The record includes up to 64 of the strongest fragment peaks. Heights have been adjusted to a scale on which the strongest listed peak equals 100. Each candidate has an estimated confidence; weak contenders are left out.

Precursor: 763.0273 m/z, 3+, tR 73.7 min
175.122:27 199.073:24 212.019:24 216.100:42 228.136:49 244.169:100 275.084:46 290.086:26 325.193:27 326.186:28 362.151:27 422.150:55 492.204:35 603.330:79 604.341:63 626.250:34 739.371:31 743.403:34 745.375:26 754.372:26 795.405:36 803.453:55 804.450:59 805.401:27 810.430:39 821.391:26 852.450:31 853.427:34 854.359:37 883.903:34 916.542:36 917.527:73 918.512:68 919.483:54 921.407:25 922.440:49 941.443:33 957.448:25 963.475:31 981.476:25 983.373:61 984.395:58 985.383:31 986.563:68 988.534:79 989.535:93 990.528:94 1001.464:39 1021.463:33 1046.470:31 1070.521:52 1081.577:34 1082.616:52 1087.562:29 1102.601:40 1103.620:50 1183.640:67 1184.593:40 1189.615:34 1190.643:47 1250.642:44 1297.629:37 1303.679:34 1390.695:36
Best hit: ASQSFC[+57.0215]ESSSETPFHFTLPK
Assignment confidence: 0.90
Precursor error: +14.8 ppm
Intensity explained: 14%
Cleavages seen: 7 of 19
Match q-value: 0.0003
Source protein: TP53-binding protein 1 (TP53BP1, Q12888)
Neutral mass: 2286.060 Da
Ion assignments: 244.17 -> y2 | 986.56 -> y8 | 1303.68 -> y11 | 1390.70 -> y12 | 739.37 -> y13^2 | 883.90 -> y15^2 | 957.45 -> y16^2 | 984.40 -> b9

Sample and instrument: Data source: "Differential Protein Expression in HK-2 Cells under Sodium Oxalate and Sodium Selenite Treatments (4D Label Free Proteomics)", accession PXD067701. The biological source of the sample is Homo sapiens. Experimental condition: strain: HK-2; material: cells. Protease used: trypsin. Measured on Q Exactive (HCD).